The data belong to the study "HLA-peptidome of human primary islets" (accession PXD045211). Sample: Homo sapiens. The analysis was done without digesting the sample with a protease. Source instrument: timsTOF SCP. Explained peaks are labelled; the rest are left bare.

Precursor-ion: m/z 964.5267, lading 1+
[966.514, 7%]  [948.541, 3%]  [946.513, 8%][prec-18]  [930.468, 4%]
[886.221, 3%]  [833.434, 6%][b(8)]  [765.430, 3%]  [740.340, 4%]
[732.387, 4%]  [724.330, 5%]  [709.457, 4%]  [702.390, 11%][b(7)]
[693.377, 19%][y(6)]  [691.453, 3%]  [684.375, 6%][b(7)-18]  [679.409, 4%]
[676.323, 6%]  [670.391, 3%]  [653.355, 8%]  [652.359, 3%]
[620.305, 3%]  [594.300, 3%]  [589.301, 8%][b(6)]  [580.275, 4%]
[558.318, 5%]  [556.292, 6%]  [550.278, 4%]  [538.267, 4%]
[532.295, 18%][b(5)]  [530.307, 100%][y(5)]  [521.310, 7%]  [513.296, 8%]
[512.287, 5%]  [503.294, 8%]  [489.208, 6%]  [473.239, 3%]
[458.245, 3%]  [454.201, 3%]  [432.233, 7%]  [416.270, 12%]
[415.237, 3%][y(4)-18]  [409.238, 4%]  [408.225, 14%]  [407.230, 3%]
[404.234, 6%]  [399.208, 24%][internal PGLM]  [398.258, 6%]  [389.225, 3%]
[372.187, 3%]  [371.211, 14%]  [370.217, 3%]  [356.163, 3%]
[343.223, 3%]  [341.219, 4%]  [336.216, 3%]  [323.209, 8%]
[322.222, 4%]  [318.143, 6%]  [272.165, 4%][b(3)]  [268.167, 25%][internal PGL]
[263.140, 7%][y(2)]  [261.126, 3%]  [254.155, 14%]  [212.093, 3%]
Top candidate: GTIYPGLMI
Assignment confidence: high, 99%
Alternatives: n/a
Mods: none | Formula: C45H73N9O12S | Precursor mass error: +9.8 ppm | Intensity explained: 47% | Protein match: Dolichyl-diphosphooligosaccharide--protein glycosyltransferase subunit STT3A (STT3A, P46977) | Order taken from the database: G1-I3